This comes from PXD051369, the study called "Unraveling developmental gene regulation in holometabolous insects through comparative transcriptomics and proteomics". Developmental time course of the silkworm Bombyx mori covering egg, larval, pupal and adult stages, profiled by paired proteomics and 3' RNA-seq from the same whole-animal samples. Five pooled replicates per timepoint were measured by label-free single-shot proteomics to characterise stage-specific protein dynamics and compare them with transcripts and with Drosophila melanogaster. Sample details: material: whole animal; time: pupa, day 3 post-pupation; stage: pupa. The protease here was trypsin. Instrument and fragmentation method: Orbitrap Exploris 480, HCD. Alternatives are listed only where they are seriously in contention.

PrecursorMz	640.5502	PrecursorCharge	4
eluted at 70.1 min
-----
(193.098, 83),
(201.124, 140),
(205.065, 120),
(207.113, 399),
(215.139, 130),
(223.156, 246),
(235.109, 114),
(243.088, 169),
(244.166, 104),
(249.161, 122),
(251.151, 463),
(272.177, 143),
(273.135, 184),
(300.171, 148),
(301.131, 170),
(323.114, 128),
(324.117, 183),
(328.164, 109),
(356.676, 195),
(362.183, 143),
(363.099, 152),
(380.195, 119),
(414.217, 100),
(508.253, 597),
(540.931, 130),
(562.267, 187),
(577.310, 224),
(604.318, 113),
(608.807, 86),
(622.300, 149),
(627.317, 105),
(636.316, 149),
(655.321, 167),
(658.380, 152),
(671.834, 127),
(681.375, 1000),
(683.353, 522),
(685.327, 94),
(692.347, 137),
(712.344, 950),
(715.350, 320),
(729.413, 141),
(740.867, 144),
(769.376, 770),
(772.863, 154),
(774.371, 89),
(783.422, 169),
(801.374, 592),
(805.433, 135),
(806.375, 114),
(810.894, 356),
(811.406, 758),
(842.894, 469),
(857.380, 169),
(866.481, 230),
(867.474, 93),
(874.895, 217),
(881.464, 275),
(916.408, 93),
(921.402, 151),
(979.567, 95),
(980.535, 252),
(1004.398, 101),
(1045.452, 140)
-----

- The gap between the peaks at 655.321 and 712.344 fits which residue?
  The distance between the peaks is 57.023, which fits the residue mass of glycine (G), 57.021.

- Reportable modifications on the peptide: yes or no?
  Yep: oxidation on M8 and oxidation on M15.

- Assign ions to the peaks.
  681.375 y5, 636.316 y10++, 671.834 y11++, 715.350 y12++, 772.863 y13++, 801.374 y14++, 874.895 y15++, 251.151 b2, 380.195 b3, 508.253 b4, 655.321 b5, 328.164 b5++, 712.344 b6, 356.676 b6++, 811.406 b7, 604.318 y10-CH4SO++, 683.353 y12-CH4SO++, 740.867 y13-CH4SO++, 769.376 y14-CH4SO++, 842.894 y15-CH4SO++, 362.183 b3-H2O, 223.156 a2, 783.422 a7, 205.065 internal M[Oxidation]G

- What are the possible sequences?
  HLEQFGVM[Oxidation]GDSATAM[Oxidation]RDPVFYR
Confidence: 99%

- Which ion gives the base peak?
  m/z 681.375, ion y5, the last 5 residues (PVFYR), charge 1+.